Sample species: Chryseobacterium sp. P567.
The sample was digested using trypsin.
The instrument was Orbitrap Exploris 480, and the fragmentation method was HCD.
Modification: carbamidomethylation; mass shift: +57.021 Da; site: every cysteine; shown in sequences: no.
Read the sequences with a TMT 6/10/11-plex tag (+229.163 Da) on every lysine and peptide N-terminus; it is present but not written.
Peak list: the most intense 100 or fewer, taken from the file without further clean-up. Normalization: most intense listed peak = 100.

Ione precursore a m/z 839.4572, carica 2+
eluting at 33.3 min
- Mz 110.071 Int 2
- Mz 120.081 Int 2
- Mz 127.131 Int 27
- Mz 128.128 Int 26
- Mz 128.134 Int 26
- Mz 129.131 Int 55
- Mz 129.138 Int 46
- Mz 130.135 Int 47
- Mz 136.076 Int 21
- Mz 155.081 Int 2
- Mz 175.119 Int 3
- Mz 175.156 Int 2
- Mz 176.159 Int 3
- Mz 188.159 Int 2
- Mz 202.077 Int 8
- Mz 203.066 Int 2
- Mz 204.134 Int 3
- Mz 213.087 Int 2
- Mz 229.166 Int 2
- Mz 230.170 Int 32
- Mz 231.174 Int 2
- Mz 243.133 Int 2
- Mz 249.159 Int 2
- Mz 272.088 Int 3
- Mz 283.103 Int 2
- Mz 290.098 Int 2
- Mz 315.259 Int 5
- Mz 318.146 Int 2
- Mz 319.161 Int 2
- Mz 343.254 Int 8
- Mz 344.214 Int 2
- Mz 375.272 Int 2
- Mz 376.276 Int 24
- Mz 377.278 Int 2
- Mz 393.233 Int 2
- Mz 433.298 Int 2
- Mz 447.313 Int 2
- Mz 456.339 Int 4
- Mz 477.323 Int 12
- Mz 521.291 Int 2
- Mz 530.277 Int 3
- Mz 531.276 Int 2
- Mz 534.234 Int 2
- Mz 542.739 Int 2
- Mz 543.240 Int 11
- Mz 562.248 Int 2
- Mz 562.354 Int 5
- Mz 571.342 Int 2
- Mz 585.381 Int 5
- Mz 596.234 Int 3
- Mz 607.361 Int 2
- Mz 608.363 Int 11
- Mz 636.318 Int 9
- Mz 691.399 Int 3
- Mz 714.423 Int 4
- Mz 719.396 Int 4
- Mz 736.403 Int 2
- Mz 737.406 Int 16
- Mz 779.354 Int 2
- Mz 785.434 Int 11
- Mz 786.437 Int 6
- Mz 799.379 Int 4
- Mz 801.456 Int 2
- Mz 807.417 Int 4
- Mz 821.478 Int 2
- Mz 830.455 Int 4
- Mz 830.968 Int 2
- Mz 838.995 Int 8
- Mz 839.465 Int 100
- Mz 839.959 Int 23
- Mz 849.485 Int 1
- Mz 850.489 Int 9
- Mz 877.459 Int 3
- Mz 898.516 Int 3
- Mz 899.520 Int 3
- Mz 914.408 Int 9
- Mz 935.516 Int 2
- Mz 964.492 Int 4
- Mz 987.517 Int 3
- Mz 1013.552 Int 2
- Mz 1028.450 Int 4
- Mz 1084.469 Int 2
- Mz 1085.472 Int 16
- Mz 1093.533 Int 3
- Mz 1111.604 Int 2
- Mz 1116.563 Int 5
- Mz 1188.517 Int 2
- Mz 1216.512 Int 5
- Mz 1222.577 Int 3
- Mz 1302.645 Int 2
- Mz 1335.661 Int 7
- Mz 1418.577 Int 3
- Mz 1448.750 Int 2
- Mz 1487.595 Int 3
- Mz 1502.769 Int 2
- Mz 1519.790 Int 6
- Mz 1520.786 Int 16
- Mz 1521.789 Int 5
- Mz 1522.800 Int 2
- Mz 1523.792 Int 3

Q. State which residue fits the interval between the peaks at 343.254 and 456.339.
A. With a residue mass of 113.084, leucine or isoleucine (L/I) matches the gap of 113.085.

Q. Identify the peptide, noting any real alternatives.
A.
  ILEESGEEWK, high

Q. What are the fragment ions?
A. {"127.131": "reporter ion", "128.128": "reporter ion", "128.134": "reporter ion", "129.131": "reporter ion", "129.138": "reporter ion", "130.135": "reporter ion", "230.170": "cleaved tag", "231.174": "cleaved tag M+1", "315.259": "a1", "343.254": "b1", "376.276": "y1", "377.278": "y1 M+1", "456.339": "b2", "562.354": "y2", "585.381": "b3", "691.399": "y3", "714.423": "b4", "801.456": "b5", "830.455": "precursor-H2O++", "877.459": "y5", "964.492": "y6", "987.517": "b7", "1093.533": "y7", "1116.563": "b8", "1222.577": "y8", "1302.645": "b9", "1335.661": "y9"}
Further peaks fit a co-eluting peptide: YQDYDNGMSDSYIEMTK (3+), giving y2 477.323, b2 521.291, y3 608.363, b3 636.318, y4 737.406, b4 799.379, y5 850.489, b5 914.408, y6 1013.552, b6 1028.450, b7 1085.472, b8 1216.512, b10 1418.577